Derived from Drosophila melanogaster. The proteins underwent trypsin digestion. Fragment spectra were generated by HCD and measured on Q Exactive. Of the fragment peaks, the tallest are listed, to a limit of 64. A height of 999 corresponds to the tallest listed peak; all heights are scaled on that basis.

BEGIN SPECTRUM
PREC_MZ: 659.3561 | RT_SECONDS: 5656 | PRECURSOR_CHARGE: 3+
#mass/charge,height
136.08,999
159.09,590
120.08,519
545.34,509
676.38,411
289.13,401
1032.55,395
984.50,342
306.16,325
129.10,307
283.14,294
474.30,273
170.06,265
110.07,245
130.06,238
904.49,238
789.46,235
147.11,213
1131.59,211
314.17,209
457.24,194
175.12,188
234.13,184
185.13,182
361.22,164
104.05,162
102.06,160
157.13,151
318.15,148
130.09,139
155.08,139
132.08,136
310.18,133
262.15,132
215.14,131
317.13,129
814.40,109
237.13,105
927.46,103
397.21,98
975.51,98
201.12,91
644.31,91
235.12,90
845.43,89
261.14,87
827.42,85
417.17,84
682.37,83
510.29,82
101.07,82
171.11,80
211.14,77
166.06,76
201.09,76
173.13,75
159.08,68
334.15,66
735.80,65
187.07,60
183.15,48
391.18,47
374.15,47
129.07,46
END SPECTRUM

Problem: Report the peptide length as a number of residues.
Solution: The peptide has 19 residues.

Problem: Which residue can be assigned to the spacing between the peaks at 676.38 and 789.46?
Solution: Observed 113.08, residue mass 113.08, matched to leucine or isoleucine (L/I).

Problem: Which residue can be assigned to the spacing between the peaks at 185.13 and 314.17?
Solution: The gap is 129.04, which matches glutamate (E), residue mass 129.04.

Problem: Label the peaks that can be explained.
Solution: 175.12 (y1 +R), 262.15 (y2 +S), 361.22 (y3 +V), 474.30 (y4 +L), 545.34 (y5 +A), 676.38 (y6 +M), 789.46 (y7 +L), 904.49 (y8 +D), 1032.55 (y10 +GA), 185.13 (b2 +IA), 314.17 (b3 +E), 682.37 (b7), 845.43 (b8 +Y), 510.29 (b5-H2O), 827.42 (b8-H2O), 157.13 (a2), 318.15 (internal PGY), 102.06 (imm. E), 104.05 (imm. M), 136.08 (imm. Y)

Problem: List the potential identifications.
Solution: IAELTPGYVGADLMALVSR
Estimated probability: 0.99

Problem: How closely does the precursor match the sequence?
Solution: Expected m/z 659.3556; deviation +0.8 ppm.

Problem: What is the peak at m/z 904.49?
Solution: That peak, m/z 904.49, is y8: the last 8 residues (DLMALVSR), charge 1+.

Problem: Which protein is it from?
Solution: Smallminded, isoform A (smid, Q9VS62), residues 448 to 466.